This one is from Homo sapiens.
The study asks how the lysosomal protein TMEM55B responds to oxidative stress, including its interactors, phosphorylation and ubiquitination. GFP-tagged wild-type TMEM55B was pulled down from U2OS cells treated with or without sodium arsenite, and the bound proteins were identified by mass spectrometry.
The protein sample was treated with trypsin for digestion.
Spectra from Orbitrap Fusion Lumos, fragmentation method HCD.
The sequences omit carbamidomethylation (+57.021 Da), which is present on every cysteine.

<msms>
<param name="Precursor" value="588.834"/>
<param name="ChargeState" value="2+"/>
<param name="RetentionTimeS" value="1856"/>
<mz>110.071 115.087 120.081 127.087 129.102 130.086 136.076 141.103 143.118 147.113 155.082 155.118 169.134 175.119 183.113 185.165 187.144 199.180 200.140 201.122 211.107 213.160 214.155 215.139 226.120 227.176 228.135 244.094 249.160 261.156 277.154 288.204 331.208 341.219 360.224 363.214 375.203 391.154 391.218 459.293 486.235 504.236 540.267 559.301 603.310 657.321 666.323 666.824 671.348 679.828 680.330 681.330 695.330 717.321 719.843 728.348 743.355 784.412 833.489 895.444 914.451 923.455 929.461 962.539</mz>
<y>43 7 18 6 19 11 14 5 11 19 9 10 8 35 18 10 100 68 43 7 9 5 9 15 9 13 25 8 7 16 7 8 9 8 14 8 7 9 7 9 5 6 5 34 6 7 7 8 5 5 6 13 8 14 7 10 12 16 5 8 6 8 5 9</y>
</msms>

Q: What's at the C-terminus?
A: Lysine (K)

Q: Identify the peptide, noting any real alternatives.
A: {"TIENFLVVNK": "99%"}

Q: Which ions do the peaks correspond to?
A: a2 (187.14), y1-18 (129.10), y1 (147.11), immonium F (120.08), y2 (261.16), b2 (215.14), y3 (360.22), y1-17 (130.09), y4 (459.29), y8 (962.54), internal NFL (375.20), y7 (833.49)

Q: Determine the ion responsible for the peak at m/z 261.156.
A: The ion at m/z 261.156 is y2, corresponding to the last 2 residues (NK), charge 1+.

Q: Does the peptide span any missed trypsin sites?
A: No.

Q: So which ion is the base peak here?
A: The signal at m/z 187.144 is annotated a2: the first 2 residues (TI), charge 1+, minus CO.

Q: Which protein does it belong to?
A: Myelin regulatory factor (MYRF, Q9Y2G1), residues 662 to 671.